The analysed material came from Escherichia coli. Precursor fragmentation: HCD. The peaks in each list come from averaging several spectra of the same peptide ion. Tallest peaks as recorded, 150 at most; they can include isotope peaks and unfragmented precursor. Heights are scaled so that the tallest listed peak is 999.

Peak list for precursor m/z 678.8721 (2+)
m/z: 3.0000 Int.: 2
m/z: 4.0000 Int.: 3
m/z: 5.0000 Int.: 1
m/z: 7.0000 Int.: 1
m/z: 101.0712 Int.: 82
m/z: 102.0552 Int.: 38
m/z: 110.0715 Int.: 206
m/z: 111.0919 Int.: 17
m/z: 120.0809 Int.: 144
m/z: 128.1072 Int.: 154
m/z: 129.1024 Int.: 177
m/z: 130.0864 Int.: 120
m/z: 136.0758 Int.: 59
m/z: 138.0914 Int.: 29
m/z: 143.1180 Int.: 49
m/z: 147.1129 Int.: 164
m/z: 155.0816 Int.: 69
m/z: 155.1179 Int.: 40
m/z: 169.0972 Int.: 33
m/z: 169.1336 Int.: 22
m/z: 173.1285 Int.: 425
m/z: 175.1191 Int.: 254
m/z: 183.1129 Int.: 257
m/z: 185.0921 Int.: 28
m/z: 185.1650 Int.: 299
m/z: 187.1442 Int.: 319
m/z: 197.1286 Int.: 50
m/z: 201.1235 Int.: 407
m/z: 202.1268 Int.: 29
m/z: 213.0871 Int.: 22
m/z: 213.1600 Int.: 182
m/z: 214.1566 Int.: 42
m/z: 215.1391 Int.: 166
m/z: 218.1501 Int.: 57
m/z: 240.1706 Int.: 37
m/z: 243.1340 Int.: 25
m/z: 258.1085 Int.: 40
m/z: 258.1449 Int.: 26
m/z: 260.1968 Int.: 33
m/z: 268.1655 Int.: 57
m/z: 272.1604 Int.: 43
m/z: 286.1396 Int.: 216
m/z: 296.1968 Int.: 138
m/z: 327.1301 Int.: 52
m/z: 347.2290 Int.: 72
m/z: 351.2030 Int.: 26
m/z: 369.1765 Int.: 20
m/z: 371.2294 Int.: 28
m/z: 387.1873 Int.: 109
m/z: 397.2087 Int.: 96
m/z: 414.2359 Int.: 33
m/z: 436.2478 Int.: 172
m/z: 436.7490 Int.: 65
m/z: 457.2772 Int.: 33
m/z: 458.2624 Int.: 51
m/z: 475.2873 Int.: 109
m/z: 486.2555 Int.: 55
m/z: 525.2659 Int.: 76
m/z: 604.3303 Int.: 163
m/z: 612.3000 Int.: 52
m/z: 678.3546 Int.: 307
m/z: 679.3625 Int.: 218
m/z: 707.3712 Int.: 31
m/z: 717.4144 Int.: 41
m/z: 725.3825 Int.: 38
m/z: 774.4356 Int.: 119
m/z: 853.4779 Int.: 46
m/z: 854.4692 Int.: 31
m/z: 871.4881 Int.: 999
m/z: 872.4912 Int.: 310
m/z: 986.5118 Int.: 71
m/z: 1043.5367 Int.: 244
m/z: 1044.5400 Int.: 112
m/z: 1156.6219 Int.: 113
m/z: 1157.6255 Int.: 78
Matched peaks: y8 871.4881, a2 173.1285, b2 201.1235, internal TL-CO 187.1442, y8 iso1 872.4912, b2-H2O 183.1129, y10 1043.5367, internal LGD 286.1396, y1-H2O 129.1024, y8++ 436.2478, internal TL 215.1391, y1 147.1129, y5 604.3303, b3-H2O 296.1968, y1-NH3 130.0864, y7 774.4356, y11 1156.6219, y10 iso1 1044.5400, y4 475.2873, internal TLGD 387.1873, internal PGIE 397.2087, imm Q 101.0712, y11 iso1 1157.6255, internal PGIEQ 525.2659, y3 347.2290, y9 986.5118, internal PG 155.0816, y8++ iso1 436.7490, internal PGI 268.1655, b5 486.2555, internal PGIEQS 612.3000, internal GDPG 327.1301, y4-NH3 458.2624, internal TL-H2O 197.1286, y8-H2O 853.4779, internal TLG 272.1604, y6 717.4144, internal EQ 258.1085, imm E 102.0552, y2 260.1968, y4-H2O 457.2772, y8-NH3 854.4692, b2 iso1 202.1268, internal DP-CO 185.0921, b4 371.2294, internal IE 243.1340, internal DP 213.0871
Leading candidate: VTLGDPGIEQSLK
Confidence in the match: high
Close rivals: none
Modifications: none; Molecular formula: C59H101N15O21; Intensity explained: 73%; Organism: Escherichia coli; Residues whose order the peaks leave open: V1-T2